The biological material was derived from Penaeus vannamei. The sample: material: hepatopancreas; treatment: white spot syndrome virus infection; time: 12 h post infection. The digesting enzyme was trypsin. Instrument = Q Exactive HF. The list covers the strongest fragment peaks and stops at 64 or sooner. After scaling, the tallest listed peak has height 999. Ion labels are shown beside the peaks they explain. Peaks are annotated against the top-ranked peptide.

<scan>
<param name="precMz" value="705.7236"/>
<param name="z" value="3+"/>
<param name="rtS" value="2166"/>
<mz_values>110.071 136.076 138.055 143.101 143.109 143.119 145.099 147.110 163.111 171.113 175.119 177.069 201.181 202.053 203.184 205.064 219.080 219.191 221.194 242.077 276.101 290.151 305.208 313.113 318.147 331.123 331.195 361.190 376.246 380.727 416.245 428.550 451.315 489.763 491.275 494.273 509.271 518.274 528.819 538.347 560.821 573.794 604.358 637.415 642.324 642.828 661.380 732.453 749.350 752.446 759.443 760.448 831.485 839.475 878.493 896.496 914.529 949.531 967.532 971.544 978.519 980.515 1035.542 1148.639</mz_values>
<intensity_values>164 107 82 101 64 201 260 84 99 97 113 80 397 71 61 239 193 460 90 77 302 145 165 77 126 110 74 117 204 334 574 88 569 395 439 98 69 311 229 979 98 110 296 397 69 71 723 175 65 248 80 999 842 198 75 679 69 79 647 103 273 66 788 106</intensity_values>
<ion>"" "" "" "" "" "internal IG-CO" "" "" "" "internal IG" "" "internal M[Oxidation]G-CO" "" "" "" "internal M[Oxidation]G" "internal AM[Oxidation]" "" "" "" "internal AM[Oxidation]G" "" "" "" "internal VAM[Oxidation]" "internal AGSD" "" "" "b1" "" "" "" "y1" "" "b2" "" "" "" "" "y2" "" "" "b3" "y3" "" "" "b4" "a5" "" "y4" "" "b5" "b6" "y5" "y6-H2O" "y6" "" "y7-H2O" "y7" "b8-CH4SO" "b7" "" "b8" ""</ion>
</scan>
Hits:
1) [iTRAQ8plex]-ADIGVAM[Oxidation]GIAGSDVSK[iTRAQ8plex]	99%
Theoretical neutral mass: 2114.1503 Da
Mass error: -0.6 ppm
Explained intensity: 64%
Bond coverage: 15 of 15
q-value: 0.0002
Order not shown by the fragments: none